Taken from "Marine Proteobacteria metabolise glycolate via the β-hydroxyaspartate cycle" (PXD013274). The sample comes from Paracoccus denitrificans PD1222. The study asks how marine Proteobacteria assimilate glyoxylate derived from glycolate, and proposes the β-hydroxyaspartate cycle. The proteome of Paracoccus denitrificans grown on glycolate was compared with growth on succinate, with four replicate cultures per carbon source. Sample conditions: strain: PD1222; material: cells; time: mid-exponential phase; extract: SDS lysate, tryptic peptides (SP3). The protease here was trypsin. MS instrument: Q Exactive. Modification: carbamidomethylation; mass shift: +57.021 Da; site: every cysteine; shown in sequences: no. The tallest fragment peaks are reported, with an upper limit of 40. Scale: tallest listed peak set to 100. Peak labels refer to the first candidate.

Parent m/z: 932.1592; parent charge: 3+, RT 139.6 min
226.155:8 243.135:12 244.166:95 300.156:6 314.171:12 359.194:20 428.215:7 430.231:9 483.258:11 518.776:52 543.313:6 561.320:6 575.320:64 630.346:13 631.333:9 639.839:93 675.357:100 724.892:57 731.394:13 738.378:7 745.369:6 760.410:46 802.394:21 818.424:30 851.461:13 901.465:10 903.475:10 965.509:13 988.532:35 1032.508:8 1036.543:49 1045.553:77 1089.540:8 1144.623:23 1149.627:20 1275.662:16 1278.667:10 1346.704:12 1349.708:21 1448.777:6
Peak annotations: y2 at 244.166, y3 at 359.194, y4 at 430.231, y5 at 543.313, y6 at 630.346, y7 at 731.394, y8 at 818.424, y10 at 988.532, y11 at 1045.553, y12 at 1144.623, y13 at 1275.662, y14 at 1346.704, b7 at 738.378, b8 at 851.461, b9 at 965.509, b10 at 1036.543, b11 at 1149.627, b12 at 1278.667, b13 at 1349.708, b14 at 1448.777, y2-H2O at 226.155, internal IE at 243.135, internal EAV at 300.156, internal AIE at 314.171, internal NAIE at 428.215
Proposed peptide: VPLGNEQINAIEAVAMVGGLSTSLADPK
Match confidence: likely
Competing matches: PVLGNEQINAIEAVAMVGGLSTSLADPK (unlikely)
Precursor neutral mass: 2793.456 Da